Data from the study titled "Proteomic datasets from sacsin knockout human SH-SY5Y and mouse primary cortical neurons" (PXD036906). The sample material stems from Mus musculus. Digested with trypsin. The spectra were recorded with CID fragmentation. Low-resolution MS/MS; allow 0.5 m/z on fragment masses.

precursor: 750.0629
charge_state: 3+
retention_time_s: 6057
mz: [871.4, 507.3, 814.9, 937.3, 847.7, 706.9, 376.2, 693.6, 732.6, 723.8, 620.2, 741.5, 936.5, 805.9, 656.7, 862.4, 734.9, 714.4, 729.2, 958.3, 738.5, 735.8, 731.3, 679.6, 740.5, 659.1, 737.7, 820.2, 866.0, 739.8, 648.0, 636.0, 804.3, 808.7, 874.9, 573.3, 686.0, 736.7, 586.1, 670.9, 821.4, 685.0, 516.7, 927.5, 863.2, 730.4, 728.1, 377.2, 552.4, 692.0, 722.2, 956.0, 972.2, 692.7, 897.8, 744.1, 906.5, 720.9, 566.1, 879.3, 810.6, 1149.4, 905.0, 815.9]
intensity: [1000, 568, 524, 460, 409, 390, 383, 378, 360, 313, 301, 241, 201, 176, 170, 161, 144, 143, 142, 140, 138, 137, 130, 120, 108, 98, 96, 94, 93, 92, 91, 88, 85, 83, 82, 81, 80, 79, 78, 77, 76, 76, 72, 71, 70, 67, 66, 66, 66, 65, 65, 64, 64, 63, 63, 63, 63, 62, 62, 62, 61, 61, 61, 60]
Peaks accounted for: {"376.2": "y_1 +K(tmt)", "507.3": "y_2 +M", "862.4": "y_5 +LEI", "936.5": "y_15²⁺", "636.0": "b_4", "804.3": "b_6 +PA", "693.6": "b_11²⁺", "814.9": "b_13²⁺ +LE", "871.4": "b_14²⁺ +I", "937.3": "b_15²⁺ +M", "731.3": "y_4-H2O", "741.5": "b_12-H2O²⁺", "805.9": "b_13-H2O²⁺", "620.2": "y_3 or b_10²⁺", "744.1": "precursor-H2O³⁺", "863.2": "y_5 M+1"}
Proposed sequence: (tmt)-FGSDPATYNGFLEIMK(tmt), firm, 99%
Monoisotopic mass: 2247.1651 Da
Precursor mass error: +0.8 ppm
Explained intensity: 48%
Cleavages seen: 7 of 15
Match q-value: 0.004
Protein: Paired amphipathic helix protein Sin3b (Sin3b, Q62141)
Precursor neutral mass: 2247.167 Da
Stretches of unproven order: G2-D4, P5-A6, T7-F11, L12-E13